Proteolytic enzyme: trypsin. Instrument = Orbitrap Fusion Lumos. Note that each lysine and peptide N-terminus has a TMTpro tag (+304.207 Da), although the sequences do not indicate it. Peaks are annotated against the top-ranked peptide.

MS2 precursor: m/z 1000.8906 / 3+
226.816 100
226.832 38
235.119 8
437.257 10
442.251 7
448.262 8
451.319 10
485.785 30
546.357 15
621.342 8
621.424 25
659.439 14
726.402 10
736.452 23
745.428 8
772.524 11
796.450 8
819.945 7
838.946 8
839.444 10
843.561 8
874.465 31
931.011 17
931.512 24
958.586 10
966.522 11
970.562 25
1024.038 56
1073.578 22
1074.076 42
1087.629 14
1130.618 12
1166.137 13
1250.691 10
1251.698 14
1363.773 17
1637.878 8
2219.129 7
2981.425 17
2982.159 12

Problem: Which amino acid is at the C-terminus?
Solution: Lysine, K.

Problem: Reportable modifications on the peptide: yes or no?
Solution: No, none to report.

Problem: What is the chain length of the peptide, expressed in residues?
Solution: 22 residues long.

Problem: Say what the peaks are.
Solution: y1 at 451.319, y3 at 621.424, y4 at 736.452, y5^2+ at 437.257, y6 at 970.562, y6^2+ at 485.785, y13 at 1637.878, b2 at 546.357, b3 at 659.439, b4 at 772.524, b5 at 843.561, b6 at 958.586, b7 at 1087.629, b8 at 1250.691, b9 at 1363.773, b8 13C at 1251.698

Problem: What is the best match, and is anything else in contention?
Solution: LQILADEYLPVDEGGIPHDGLK 99%

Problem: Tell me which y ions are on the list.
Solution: y1, y3, y4, y5, y6 and y13.

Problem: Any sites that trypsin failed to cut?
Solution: Count: 0.

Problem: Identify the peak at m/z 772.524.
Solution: The signal at m/z 772.524 is annotated b4: the first 4 residues (LQIL), charge 1+.

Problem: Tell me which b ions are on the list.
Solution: b2, b3, b4, b5, b6, b7, b8 and b9.